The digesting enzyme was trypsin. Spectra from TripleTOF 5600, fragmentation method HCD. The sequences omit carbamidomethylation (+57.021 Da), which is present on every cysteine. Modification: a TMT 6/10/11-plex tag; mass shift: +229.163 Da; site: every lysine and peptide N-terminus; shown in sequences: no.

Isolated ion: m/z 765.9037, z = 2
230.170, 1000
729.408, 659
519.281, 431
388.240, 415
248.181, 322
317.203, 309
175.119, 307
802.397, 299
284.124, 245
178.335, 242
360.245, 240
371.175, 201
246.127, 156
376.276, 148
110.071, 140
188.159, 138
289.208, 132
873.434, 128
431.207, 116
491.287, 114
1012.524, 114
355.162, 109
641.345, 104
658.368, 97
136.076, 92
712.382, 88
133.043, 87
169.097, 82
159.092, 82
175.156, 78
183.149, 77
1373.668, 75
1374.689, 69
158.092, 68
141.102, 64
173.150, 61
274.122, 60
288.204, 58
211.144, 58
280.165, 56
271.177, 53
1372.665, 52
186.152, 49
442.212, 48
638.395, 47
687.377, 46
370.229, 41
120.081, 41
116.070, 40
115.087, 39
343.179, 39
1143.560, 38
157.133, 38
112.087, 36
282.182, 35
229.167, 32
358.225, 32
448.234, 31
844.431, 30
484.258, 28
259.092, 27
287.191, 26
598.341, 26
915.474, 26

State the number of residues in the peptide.
12 amino acid residues.

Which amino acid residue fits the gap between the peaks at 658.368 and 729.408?
Taking the difference yields 71.040, in agreement with alanine (A), residue mass 71.037.

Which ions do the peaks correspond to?
y1 175.119 | y2 288.204 | y3 448.234 | y5 658.368 | y6 729.408 | y7 844.431 | y8 915.474 | y9 1012.524 | y10 1143.560 | b1 317.203 | b2 388.240 | b3 519.281 | b5 687.377 | b6 802.397 | b7 873.434 | y1-NH3 158.092 | y2-NH3 271.177 | y3-NH3 431.207 | y5-NH3 641.345 | y6-NH3 712.382 | b2-H2O 370.229 | a1 289.208 | a2 360.245 | a3 491.287 | int(PA-CO) 141.102 | int(PA) 169.097 | int(PL-CO) 183.149 | int(PL) 211.144 | int(LC-CO) 246.127 | int(LC) 274.122 | int(APL) 282.182 | int(PAD) 284.124 | int(PADA) 355.162 | int(PLC) 371.175 | int(APLC) 442.212 | int(PLCL) 484.258 | immonium R-NH3 112.087 | immonium C(cam) 133.043 | cleaved tag 230.170

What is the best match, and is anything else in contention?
{"SAMPADAPLCLR": "99%"}

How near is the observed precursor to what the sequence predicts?
Calc. m/z 765.9021, error +2.0 ppm.